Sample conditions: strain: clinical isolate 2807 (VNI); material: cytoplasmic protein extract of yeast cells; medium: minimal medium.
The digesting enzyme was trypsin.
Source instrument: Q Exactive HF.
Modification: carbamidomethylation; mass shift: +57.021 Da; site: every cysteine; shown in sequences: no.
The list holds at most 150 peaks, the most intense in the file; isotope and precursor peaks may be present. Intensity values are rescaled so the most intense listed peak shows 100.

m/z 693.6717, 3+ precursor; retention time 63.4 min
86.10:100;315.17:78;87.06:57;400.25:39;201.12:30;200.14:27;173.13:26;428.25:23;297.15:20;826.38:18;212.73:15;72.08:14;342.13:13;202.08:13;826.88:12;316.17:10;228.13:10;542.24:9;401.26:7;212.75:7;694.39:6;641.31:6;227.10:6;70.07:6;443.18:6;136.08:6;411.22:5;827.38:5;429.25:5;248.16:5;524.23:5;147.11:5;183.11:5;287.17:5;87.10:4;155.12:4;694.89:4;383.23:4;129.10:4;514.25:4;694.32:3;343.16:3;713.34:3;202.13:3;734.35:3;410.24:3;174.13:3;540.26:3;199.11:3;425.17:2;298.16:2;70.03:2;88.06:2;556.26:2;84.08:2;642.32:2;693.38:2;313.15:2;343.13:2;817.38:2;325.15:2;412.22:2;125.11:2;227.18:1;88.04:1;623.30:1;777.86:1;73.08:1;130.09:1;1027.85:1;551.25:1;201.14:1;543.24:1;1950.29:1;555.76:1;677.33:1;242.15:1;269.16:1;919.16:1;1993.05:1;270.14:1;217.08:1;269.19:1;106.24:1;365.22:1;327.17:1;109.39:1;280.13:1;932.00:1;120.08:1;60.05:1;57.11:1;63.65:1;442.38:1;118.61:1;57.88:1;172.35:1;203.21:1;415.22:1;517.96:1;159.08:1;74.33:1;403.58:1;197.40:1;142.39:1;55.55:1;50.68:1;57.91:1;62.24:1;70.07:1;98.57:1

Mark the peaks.
60.05 is imm S | 70.07 is imm P | 72.08 is imm V | 73.08 is imm V iso1 | 84.08 is imm K-17 | 86.10 is imm L/I | 87.06 is imm N | 87.10 is imm L/I iso1 | 88.04 is imm D | 88.06 is imm N iso1 | 129.10 is y1-18 | 130.09 is y1-17 | 136.08 is imm Y | 147.11 is y1 | 173.13 is a2 | 174.13 is a2 iso1 | 183.11 is b2-18 | 199.11 is int(PE-28) | 200.14 is int(NL-28) | 201.12 is b2 | 201.14 is int(NL-28) iso1 | 202.08 is int(SN) | 202.13 is b2 iso1 | 217.08 is int(DT) | 227.10 is int(PE) | 228.13 is int(NL) | 248.16 is y2 | 287.17 is a3 | 297.15 is b3-18 | 298.16 is b3-18 iso1 | 315.17 is b3 | 316.17 is b3 iso1 | 342.13 is int(PED) | 343.13 is int(PED) iso1 | 400.25 is a4 | 401.26 is a4 iso1 | 410.24 is b4-18 | 411.22 is y3 | 412.22 is y3 iso1 | 415.22 is int(DTVV) | 428.25 is b4 | 429.25 is b4 iso1 | 443.18 is int(PEDT) | 540.26 is y4 | 542.24 is int(PEDTV) | 543.24 is int(PEDTV) iso1 | 555.76 is y9^2+ | 641.31 is int(PEDTVV) | 642.32 is int(PEDTVV) iso1 | 677.33 is y5 | 713.34 is y12^2+ | 734.35 is y6 | 777.86 is y13^2+ | 817.38 is y14-18^2+ | 826.38 is y14^2+ | 826.88 is y14^2+ iso1 | 827.38 is y14^2+ iso2

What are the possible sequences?
LSNLPEDTVVYNGHEYTK 99%

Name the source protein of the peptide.
hydroxyacylglutathione hydrolase (CNAG_01128, J9VL99), residues 182 to 199.

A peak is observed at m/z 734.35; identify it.
The annotation at m/z 734.35 is y6, which stands for the last 6 residues (GHEYTK), charge 1+.

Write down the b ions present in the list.
b2, b3 and b4.